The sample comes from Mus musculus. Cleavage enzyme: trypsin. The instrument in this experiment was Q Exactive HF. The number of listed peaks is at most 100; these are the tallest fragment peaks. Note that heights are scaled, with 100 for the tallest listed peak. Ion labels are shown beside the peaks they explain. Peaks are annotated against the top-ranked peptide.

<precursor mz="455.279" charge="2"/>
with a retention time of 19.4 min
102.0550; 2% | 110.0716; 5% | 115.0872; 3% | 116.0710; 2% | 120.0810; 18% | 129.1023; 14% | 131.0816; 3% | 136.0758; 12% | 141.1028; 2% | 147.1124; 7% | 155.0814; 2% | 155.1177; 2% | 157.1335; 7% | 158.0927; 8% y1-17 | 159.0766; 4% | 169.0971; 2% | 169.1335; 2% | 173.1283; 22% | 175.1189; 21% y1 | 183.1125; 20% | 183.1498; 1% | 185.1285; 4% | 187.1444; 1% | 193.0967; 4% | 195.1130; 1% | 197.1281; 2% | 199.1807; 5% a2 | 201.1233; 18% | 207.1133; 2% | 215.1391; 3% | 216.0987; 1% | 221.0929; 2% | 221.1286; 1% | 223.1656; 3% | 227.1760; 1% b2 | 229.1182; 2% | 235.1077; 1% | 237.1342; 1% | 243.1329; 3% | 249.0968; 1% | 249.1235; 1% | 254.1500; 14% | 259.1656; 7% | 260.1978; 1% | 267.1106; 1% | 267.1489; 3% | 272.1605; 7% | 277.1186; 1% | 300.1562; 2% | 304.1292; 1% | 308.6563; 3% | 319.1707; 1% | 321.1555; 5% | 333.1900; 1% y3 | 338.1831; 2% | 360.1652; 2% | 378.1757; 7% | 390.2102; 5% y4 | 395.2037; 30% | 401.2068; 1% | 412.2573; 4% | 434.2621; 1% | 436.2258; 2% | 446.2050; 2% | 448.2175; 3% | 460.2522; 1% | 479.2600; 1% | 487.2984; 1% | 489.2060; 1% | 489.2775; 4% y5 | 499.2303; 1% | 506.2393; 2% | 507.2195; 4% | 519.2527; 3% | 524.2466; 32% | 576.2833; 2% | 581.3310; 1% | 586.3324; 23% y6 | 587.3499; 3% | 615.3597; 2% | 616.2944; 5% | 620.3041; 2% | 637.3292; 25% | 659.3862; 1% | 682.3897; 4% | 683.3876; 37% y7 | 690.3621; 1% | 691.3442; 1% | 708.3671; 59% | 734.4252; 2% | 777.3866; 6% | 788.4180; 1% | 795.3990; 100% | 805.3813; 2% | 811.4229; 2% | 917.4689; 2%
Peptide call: LLPPVGTGR
Confidence: very strong
Chemical formula: C41H72N12O11
Calculated mass: 908.5444 Da
Matched intensity: 16%
Backbone bonds with an ion: 6 of 8
Source protein: Uridine-cytidine kinase-like 1 (Uckl1, Q91YL3)
Measured neutral mass: 908.543 Da
Residues the ladder does not order: T7-G8
Likely interfering peptide: ISALEGYR (2+), giving b2 201.1233, b3 272.1605, y2 338.1831, y3 395.2037, y4 524.2466, y5 637.3292, y6 708.3671, y7 795.3990